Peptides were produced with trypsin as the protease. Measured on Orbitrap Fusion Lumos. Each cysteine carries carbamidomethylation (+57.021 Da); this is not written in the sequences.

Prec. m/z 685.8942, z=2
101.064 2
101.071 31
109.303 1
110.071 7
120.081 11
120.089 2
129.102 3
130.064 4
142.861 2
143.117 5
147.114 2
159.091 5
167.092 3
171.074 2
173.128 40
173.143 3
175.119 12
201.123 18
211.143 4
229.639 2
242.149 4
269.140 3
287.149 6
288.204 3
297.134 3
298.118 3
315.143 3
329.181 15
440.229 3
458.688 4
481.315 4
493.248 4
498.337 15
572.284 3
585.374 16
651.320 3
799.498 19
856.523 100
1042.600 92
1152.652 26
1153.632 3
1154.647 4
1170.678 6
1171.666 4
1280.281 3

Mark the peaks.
{"y1 +R": 175.119, "y2 +L": 288.204, "y4 +PL": 498.337, "y5 +S": 585.374, "y7 +IT": 799.498, "y8 +G": 856.523, "y9 +W": 1042.600, "y10 +Q": 1170.678, "b2 +SL": 201.123, "b3 +Q": 329.181, "b5 +WG": 572.284, "y4-NH3": 481.315, "y10-H2O": 1152.652, "y10-NH3": 1153.632, "a2": 173.128, "internal PL": 211.143, "internal LQ": 242.149, "internal QW-CO": 287.149, "internal QW": 315.143, "immonium Q": 101.071, "immonium W": 159.091}

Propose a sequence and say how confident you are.
#1 SLQWGITSPLLR: 99%